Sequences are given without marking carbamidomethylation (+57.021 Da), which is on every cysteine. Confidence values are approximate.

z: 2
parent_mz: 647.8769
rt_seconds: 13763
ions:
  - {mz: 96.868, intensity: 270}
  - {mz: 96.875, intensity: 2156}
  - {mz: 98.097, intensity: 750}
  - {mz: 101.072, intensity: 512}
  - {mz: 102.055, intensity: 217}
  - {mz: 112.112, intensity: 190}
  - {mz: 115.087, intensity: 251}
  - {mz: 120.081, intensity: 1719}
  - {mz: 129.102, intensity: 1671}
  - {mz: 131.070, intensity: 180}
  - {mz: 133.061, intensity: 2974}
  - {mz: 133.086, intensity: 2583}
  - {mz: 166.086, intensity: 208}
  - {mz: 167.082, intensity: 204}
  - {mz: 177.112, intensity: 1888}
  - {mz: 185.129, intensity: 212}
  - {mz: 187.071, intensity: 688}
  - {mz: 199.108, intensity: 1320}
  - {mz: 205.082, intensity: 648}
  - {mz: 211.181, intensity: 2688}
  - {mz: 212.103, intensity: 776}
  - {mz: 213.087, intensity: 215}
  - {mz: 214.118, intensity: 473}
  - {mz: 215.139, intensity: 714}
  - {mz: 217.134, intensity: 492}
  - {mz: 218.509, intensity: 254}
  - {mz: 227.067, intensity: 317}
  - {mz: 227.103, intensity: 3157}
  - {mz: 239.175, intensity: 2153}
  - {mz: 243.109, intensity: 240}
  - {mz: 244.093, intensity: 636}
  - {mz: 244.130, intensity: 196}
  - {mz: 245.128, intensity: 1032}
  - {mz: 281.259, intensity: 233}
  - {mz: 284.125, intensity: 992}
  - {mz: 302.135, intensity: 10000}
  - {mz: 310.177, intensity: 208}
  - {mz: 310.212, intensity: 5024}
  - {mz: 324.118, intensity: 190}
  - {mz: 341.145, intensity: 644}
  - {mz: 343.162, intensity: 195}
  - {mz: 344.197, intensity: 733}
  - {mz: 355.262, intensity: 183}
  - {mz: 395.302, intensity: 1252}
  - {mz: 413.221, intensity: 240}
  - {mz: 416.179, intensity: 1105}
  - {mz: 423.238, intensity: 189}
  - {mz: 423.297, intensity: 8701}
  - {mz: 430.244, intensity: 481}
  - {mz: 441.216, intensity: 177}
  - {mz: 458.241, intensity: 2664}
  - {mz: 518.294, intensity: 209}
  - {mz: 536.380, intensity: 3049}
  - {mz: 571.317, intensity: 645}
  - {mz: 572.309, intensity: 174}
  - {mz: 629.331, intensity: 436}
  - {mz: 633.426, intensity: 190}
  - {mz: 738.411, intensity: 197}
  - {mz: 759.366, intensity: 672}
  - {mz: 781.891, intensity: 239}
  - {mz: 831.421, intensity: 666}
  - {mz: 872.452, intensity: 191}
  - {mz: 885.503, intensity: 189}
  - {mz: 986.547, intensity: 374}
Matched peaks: 302.135 -> y(3)+, 423.297 -> b(4)+, 310.212 -> b(3)+, 227.103 -> internal PE, 536.380 -> b(5)+, 211.181 -> a(2)+, 458.241 -> internal PFVN, 239.175 -> b(2)+, 120.081 -> immonium F, 199.108 -> internal PE-CO, 395.302 -> a(4)+, 416.179 -> y(4)+, 245.128 -> internal PF, 284.125 -> y(3)-H2O+, 212.103 -> internal NP, 344.197 -> internal PFV, 187.071 -> y(2)-H2O+, 759.366 -> y(7)+, 205.082 -> y(2)+, 341.145 -> internal NPE, 217.134 -> internal PF-CO, 214.118 -> internal VN, 102.055 -> immonium E, 185.129 -> internal AL, 872.452 -> y(8)+, 112.112 -> a(1)+
Sequence: (+26.02)-IVALLPFVNPEG
How sure: 90%
Precursor mass error: +4.6 ppm
Explained intensity: 70%
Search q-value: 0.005
Order not fixed by the main ion series: I1-V2, P6-V8, E11-G12

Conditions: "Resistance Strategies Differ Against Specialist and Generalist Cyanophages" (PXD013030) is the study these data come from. The sample: organism: Synechococcus; treatment: cyanophage infection. Proteolytic enzyme: trypsin. The instrument was Q Exactive, and the fragmentation method was HCD.